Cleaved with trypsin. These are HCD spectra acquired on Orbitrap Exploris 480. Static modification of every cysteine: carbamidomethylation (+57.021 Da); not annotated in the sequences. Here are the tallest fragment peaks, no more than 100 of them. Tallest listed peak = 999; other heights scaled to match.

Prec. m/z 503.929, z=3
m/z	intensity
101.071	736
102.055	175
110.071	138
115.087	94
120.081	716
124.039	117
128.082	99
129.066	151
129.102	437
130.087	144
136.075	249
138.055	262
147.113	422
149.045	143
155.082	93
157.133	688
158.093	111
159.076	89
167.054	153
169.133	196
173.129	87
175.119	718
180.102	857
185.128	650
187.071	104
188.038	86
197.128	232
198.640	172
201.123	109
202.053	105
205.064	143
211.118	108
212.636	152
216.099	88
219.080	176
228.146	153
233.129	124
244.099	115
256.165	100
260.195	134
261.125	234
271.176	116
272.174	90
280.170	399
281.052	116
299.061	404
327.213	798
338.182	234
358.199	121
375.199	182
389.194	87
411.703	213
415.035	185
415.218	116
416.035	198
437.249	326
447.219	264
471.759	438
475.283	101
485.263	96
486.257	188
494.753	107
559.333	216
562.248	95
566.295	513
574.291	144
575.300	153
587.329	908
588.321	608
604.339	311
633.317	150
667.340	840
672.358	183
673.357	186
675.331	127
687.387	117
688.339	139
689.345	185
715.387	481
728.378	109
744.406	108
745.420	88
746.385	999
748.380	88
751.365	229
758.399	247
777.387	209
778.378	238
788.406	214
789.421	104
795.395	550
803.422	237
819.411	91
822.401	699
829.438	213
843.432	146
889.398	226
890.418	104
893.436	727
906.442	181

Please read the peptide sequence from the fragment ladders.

Charge 3+ and m/z 503.929 put the neutral mass of the precursor at 1508.765 Da.

Take water plus a proton (19.018) as the start and read the y series from the C-terminus:
y1 175.119: +156.101 = R
y2 338.182: +163.063 = Y
y3 437.249: +99.067 = V
y4 566.295: +129.046 = E
y5 667.340: +101.045 = T
y6 795.395: +128.055 = Q
Subtracting the last y ion from MH+: 714.38 = a gap that this step does not resolve

With a proton (1.007) as the starting point, the b ladder from the N-terminus reads:
b2 228.146: +227.139 = tentatively A + R, or L/I + N, or Q + V, order unknown
b3 327.213: +99.067 = V
b5 587.329: +260.116 = tentatively L/I + M(+15.99), or P + Y, order unknown
b6 715.387: +128.058 = Q
b7 843.432: +128.045 = Q

Combined: [227.139 Da]V[260.116 Da]QQTEVYR. These steps give only the mass of each gap.

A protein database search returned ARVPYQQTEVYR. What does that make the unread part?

- AR: calculated 227.138, observed 227.139
- PY: calculated 260.116, observed 260.116
Calculated mass 1508.774 Da; observed 1508.765 Da.

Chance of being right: 99%
Annotation: Q immonium (101.071); E immonium (102.055); Y immonium (136.075); y1-NH3 (158.093); y1 (175.119); b2-NH3 (211.118); b4++ (212.636); b2 (228.146); b3 (327.213); y2 (338.182); b6++ (358.199); y6-H2O++ (389.194); y3 (437.249); a5 (559.333); y4 (566.295); b5 (587.329); y10-NH3++ (633.317); y5 (667.340); b6 (715.387); y6-H2O (777.387); y6-NH3 (778.378); y6 (795.395); b7 (843.432); y7-NH3 (906.442)
Probably co-isolated: KEIETAFNAQAER, charge 3, m/z 502.92; its peaks: y3 (375.199); y5 (574.291); b6 (672.358); y6 (688.339)